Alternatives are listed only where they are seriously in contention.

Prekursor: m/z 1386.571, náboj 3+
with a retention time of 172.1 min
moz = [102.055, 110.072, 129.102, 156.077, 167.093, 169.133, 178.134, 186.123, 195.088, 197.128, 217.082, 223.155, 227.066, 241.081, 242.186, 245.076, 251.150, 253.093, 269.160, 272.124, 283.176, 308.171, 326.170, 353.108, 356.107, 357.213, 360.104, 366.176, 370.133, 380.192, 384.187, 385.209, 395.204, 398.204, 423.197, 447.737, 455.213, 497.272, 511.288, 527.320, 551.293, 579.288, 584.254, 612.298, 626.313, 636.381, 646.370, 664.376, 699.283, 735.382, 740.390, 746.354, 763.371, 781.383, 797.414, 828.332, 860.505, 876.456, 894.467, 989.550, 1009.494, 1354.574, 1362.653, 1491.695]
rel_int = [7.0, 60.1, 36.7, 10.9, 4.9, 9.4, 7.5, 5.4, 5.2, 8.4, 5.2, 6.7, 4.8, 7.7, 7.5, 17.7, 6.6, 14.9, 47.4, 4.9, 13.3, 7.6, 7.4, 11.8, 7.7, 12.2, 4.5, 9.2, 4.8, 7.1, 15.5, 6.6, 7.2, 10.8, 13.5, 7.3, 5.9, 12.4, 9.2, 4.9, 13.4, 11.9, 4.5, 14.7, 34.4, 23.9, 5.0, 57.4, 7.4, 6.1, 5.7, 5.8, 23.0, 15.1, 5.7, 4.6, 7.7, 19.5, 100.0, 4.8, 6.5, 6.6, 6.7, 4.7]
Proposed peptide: LKDLGHPVEEEDELESGDQEDEDDES[+79.9663]EDPGKDLDHI - low / LKDLGHPVEEEDELES[+79.9663]GDQEDEDDESEDPGKDLDHI - low
The site of the modification is ambiguous.
From protein: General vesicular transport factor p115 (USO1, O60763)
Protein positions: 927-962
Species: Homo sapiens
Precursor neutral mass: 4156.691 Da
Annotation (top candidate): 269.160 y2 | 384.187 y3 | 497.272 y4 | 612.298 y5 | 740.390 y6 | 797.414 y7 | 894.467 y8 | 447.737 y8^2 | 1009.494 y9 | 242.186 b2 | 357.213 b3 | 527.320 b5 | 664.376 b6 | 860.505 b8 | 1362.653 b12 | 1491.695 b13 | 746.354 b13^2 | 251.150 y2-H2O | 366.176 y3-H2O | 876.456 y8-H2O | 646.370 b6-H2O | 636.381 a6 | 167.093 int GH-CO | 169.133 int PV-CO | 186.123 int GK | 195.088 int GH | 197.128 int PV | 217.082 int ES | 227.066 int ED-H2O | 245.076 int ED | 253.093 int DH | 283.176 int PGK | 308.171 int LGH | 326.170 int PVE | 360.104 int DED | 398.204 int DPGK | 423.197 int DLGH | 455.213 int PVEE | 511.288 int PGKDL | 584.254 int PVEEE | 626.313 int PGKDLD | 699.283 int PVEEED | 102.055 immonium E | 110.072 immonium H

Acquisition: Derived from Homo sapiens. Recorded for this sample: health: multiple myeloma; strain: MM.1S; extract: phosphopeptide enrichment (Fe3+-IMAC). Proteins were cut into peptides with trypsin. Setup: Q Exactive Plus, HCD.